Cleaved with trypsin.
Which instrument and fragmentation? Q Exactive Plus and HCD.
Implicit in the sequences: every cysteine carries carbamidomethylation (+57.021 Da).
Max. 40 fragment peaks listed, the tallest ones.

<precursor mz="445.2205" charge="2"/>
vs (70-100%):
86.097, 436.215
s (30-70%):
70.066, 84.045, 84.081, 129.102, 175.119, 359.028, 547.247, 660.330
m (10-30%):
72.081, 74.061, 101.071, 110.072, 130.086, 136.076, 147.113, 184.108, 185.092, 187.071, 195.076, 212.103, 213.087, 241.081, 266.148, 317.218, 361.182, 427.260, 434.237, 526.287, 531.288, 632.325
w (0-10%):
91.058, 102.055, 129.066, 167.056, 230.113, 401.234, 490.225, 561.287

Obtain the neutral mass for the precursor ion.
The expression (m/z − 1.00728) × 2 evaluates to 888.426 Da.

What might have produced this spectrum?
1) QTLGEGER	very strong, 99%

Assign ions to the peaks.
74.061	immonium T
84.045	immonium E-H2O
86.097	immonium L/I
101.071	a1
102.055	immonium E
175.119	y1
187.071	internal GE
212.103	b2-H2O
213.087	b2-NH3
230.113	b2
361.182	y3
436.215	p-H2O(2+)
490.225	y4
547.247	y5
660.330	y6

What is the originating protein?
SLIT-ROBO Rho GTPase-activating protein 3 (Srgap3, Q812A2), residues 465 to 472.